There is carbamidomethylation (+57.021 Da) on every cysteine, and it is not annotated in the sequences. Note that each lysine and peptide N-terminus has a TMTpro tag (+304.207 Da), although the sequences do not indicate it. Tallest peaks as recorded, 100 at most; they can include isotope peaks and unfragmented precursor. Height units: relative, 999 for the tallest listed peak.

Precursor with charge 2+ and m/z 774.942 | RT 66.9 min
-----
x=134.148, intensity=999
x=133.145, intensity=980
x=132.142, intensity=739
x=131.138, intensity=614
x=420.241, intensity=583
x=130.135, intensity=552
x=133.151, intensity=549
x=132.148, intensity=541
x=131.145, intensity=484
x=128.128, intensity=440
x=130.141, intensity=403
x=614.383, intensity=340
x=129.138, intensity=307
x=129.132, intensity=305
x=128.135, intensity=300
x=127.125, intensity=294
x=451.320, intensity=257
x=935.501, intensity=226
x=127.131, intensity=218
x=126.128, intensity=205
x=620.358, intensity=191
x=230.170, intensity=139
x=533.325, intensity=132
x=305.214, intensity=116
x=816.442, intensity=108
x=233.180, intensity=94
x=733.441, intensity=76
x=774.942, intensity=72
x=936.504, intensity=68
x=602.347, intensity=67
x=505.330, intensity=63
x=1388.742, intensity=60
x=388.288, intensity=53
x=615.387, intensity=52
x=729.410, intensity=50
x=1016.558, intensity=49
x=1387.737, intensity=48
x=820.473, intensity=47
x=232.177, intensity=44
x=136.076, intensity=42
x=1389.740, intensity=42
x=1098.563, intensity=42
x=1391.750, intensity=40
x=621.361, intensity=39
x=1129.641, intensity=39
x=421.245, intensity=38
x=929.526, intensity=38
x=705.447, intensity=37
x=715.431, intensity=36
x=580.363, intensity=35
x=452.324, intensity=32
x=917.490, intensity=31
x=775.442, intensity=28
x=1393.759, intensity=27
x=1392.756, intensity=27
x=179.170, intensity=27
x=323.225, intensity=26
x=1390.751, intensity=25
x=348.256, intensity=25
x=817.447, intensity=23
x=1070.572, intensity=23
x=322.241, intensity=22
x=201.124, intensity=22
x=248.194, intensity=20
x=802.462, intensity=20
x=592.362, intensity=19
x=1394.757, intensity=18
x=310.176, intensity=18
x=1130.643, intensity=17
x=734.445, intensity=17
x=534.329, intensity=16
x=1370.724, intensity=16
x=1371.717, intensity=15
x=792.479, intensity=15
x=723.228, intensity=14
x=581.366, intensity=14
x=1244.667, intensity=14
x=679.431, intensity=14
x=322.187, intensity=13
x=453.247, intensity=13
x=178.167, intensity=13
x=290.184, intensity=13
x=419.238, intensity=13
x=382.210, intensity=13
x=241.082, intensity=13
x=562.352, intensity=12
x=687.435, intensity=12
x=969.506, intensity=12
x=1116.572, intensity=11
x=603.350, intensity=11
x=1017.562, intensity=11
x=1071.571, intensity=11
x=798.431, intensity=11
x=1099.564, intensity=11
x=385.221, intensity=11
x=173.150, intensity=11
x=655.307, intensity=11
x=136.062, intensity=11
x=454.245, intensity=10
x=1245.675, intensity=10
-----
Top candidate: none found
Neutral mass: 1547.869 Da

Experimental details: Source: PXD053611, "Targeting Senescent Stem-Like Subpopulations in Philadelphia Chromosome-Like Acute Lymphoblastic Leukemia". Biological source: Mus musculus. Recorded for this sample: run type: fraction series; material: leukemia cells from xenograft; health: CRLF2-rearranged Ph-like B-cell acute lymphoblastic leukemia; treatment: ruxolitinib in vivo; extract: TiO2 phosphopeptide enrichment; mixed channels: ruxolitinib 0, 3, 7, 28, 56 days in two xenograft models; fraction: 2. The sample was digested using trypsin. Instrument: Q Exactive HF, HCD.